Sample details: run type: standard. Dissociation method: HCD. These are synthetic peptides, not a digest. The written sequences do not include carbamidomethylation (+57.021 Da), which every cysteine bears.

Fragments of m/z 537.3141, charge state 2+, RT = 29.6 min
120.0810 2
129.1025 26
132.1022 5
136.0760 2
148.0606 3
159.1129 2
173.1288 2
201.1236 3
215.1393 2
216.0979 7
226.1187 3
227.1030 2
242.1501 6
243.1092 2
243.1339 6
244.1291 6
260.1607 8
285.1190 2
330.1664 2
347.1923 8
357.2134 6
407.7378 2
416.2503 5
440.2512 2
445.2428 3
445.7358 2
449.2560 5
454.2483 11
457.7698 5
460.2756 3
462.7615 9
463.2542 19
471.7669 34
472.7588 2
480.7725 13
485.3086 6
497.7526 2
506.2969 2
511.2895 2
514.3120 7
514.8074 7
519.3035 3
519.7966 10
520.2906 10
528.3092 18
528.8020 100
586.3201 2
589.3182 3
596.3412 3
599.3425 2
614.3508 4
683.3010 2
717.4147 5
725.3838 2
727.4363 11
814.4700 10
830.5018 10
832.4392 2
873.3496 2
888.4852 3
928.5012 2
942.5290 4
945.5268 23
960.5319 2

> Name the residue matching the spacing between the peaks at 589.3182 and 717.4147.
The spacing comes out at 128.0965. That corresponds to lysine (K), residue mass 128.0950.

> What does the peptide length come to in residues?
9 amino acid residues.

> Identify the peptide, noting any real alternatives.
KDLKELSQL, probability 0.99

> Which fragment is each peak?
y1: 132.1022
y2: 260.1607
y3: 347.1923
y4: 460.2756
y5: 589.3182
y6: 717.4147
y7: 830.5018
y8: 945.5268
b2: 244.1291
b3: 357.2134
b4: 485.3086
b5: 614.3508
b6: 727.4363
b7: 814.4700
b7 2+: 407.7378
b8: 942.5290
b8 2+: 471.7669
y2-H2O: 242.1501
y2-NH3: 243.1339
y3-NH3: 330.1664
y8-NH3: 928.5012
b2-H2O: 226.1187
b2-NH3: 227.1030
b5-H2O: 596.3412
b8-H2O 2+: 462.7615
b8-NH3 2+: 463.2542
parent-H2O 2+: 528.3092
parent-NH3 2+: 528.8020
LS-CO internal: 173.1288
LS internal: 201.1236
SQ internal: 216.0979

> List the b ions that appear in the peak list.
b2, b3, b4, b5, b6, b7 and b8.

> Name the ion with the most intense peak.
The m/z 528.8020 peak is parent-NH3 2+, meaning the whole peptide after loss of ammonia.

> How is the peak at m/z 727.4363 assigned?
m/z 727.4363: b6, the first 6 residues (KDLKEL), charge 1+.

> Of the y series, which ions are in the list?
y1, y2, y3, y4, y5, y6, y7 and y8.